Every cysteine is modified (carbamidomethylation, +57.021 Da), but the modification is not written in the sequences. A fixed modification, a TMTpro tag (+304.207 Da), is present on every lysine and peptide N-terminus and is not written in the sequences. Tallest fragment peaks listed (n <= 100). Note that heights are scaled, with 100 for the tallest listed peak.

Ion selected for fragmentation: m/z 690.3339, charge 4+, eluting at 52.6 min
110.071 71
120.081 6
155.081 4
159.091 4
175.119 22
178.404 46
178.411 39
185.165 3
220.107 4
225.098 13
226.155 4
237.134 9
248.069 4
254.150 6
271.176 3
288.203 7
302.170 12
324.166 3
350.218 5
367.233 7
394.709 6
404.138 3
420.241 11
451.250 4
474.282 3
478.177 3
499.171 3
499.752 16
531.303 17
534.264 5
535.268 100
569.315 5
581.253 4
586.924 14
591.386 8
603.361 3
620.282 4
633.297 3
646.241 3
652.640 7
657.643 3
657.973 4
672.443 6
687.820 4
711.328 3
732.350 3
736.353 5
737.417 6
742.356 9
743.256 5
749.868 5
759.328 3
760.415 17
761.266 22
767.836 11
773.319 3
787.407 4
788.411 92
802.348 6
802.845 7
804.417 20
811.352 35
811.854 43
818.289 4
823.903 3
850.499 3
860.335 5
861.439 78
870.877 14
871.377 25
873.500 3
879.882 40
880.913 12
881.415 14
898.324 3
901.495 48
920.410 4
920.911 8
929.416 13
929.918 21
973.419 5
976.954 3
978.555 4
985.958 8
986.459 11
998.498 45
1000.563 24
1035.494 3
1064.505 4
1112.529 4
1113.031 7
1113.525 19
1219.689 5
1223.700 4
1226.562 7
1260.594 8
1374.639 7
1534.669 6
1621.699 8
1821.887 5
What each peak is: 175.119 [y1] | 288.203 [y2] | 474.282 [y3] | 531.303 [y4] | 804.417 [y6] | 861.439 [y7] | 998.498 [y8] | 499.752 [y8++] | 1113.525 [y9] | 1260.594 [y10] | 1374.639 [y11] | 687.820 [y11++] | 1534.669 [y12] | 767.836 [y12++] | 1621.699 [y13] | 811.352 [y13++] | 879.882 [y14++] | 586.924 [y14+++] | 929.416 [y15++] | 985.958 [y16++] | 657.643 [y16+++] | 1035.494 [y17++] | 1112.529 [y19++] | 420.241 [b1] | 535.268 [b2] | 788.411 [b5] | 901.495 [b6] | 1000.563 [b7] | 569.315 [b8++] | 749.868 [b11++] | 880.913 [b13++] | 633.297 [b14+++] | 271.176 [y2-NH3] | 759.328 [y12-NH3++] | 802.348 [y13-H2O++] | 802.845 [y13-NH3++] | 870.877 [y14-H2O++] | 871.377 [y14-NH3++] | 920.410 [y15-H2O++] | 920.911 [y15-NH3++] | 976.954 [y16-H2O++] | 760.415 [a5] | 873.500 [a6] | 155.081 [internal-PG] | 225.098 [internal-HS] | 237.134 [internal-VH] | 248.069 [internal-SC] | 254.150 [internal-PGV] | 324.166 [internal-VHS] | 350.218 [internal-LVH] | 367.233 [internal-PGVL] | 404.138 [internal-CGW] | 499.171 [internal-HSCN] | 603.361 [internal-PGVLVH] | 110.071 [Imm-H] | 120.081 [Imm-F] | 159.091 [Imm-W] | 657.973 [y16+++ 13C] | 811.854 [y13++ 13C] | 881.415 [b13++ 13C] | 929.918 [y15++ 13C] | 986.459 [y16++ 13C] | 1113.031 [y19++ 13C]
Rank 1: DDPGVLVHSCNFDHGLCGWIR
Estimated confidence: 99%
Mods: only the fixed ones; Mass error: -0.4 ppm; Share of listed intensity explained: 79%; Bonds covered: 18 of 20; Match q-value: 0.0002; Protein: Nephronectin (NPNT, Q6UXI9); Location: 413-433; Residues whose order the peaks leave open: P3-G4, L16-C17

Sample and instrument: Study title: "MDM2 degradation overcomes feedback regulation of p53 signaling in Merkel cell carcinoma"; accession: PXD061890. Species of origin: Homo sapiens. enzyme=trypsin. Measured on Orbitrap Fusion Lumos (HCD).